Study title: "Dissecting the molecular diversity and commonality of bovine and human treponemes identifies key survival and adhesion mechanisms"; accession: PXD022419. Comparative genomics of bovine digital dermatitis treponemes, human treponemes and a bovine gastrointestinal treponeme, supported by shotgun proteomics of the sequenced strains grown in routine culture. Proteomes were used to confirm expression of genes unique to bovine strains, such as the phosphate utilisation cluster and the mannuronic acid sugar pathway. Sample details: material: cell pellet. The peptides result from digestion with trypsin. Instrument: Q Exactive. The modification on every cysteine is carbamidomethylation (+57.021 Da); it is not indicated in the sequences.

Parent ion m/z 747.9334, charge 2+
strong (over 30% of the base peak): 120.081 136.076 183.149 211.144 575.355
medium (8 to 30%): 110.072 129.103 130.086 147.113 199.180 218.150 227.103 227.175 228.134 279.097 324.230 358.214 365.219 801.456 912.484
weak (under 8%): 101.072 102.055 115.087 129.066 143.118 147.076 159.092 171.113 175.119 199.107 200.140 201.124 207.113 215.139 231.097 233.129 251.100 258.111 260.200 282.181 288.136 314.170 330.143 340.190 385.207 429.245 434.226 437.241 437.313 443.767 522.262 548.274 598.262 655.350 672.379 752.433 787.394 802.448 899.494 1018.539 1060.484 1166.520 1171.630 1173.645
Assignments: 147.113 y1 +K; 218.150 y2 +A; 365.219 y3 +F; 575.355 y5 +PI; 801.456 y7 +PE; 1171.630 y10 +LEQ; 211.144 b2 +PI; 324.230 b3 +I; 437.313 b4 +L; 129.103 y1-H2O; 130.086 y1-NH3; 200.140 y2-H2O; 201.124 y2-NH3; 912.484 y8-NH3; 183.149 a2; 199.107 int PE-CO; 199.180 int II-CO; 227.103 int PE; 227.175 int II; 258.111 int EQ; 340.190 int EPI; 358.214 int PIF; 437.241 int PEPI; 655.350 int PEPIFA; 101.072 imm(Q); 102.055 imm(E); 120.081 imm(F)
Top candidate: PIILEQPEPIFAK - 99%
Theoretical neutral mass: 1493.8494 Da
Error: +1.9 ppm
Bond coverage: 8 of 12
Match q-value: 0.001
Protein match: Uncharacterized protein (TPHV1_30160, A0A0B7GZ68)
Location: 440-452
Measured neutral mass: 1493.852 Da
Residues the ladder does not order: P1-I2, E5-Q6, P7-E8, P9-I10